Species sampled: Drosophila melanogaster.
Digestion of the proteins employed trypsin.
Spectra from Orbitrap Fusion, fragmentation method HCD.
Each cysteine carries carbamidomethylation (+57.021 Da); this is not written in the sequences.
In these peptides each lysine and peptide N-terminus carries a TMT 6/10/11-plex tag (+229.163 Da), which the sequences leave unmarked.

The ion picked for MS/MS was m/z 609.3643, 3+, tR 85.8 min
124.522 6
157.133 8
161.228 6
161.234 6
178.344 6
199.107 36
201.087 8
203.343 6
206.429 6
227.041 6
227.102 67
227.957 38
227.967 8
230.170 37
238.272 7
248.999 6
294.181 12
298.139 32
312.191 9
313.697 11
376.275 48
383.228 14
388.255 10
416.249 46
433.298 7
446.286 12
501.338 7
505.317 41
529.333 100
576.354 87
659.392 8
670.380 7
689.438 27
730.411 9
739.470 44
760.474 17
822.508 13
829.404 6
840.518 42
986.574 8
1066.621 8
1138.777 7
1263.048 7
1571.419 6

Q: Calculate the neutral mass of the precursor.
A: 1825.071 Da; that is (m/z − 1.00728) times 3.

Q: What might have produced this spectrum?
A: WLPLTPEAIAEK - almost certain, 99%

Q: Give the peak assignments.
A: 199.107: TP internal, 201.087: EA internal, 227.102: PE internal, 230.170: cleaved tag, 294.181: PLT-H2O internal, 298.139: PEA internal, 312.191: PLT internal, 376.275: y1, 388.255: a1, 416.249: b1, 501.338: a2, 505.317: y2, 529.333: b2, 576.354: y3, 689.438: y4, 739.470: b4, 760.474: y5, 822.508: b5-H2O, 840.518: b5, 986.574: y7

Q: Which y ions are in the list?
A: y1, y2, y3, y4, y5 and y7.

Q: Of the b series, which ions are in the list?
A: b1, b2, b4 and b5.